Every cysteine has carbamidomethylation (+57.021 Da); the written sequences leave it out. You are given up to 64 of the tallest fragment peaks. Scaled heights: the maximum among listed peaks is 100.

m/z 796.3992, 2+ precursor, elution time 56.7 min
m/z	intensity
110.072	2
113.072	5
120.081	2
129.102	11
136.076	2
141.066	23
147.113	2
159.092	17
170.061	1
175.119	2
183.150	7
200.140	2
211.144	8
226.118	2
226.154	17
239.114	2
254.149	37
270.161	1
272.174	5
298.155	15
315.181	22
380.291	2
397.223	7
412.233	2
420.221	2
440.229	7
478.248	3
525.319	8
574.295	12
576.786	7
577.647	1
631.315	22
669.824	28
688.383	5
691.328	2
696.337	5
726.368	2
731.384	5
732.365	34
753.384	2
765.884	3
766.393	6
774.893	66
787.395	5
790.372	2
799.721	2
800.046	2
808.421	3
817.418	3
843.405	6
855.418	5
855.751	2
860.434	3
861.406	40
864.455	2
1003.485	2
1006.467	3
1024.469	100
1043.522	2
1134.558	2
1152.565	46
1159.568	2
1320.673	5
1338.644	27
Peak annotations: 113.072 a1, 136.076 imm(Y), 141.066 b1, 159.092 imm(W), 175.119 y1, 226.154 a2, 254.149 b2, 315.181 internal WK, 412.233 a3, 420.221 y4, 440.229 b3, 478.248 internal WKY, 574.295 y6, 576.786 y11 2+, 631.315 y7, 669.824 y12 2+, 726.368 y13 2+, 731.384 b5, 732.365 y8, 787.395 precursor-H2O 2+, 843.405 b6-NH3, 860.434 b6, 861.406 y9, 1006.467 y10-H2O, 1024.469 y10, 1134.558 y11-H2O, 1152.565 y11, 1338.644 y12
Candidate: [+43.0058]-PIWKYETGPGGTSR, probability 0.99
Modifications: carbamylation on the N-terminus
Theoretical neutral mass: 1590.7791 Da
Error: +3.0 ppm
Order not shown by the fragments: P9-G10, G11-S13

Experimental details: Derived from Homo sapiens. Sample conditions: strain: U2OS; treatment: hydroxyurea; time: 24 h; extract: His10-SUMO-2 conjugate purification (denaturing). Cleaved with trypsin. The peptide ions were fragmented by HCD.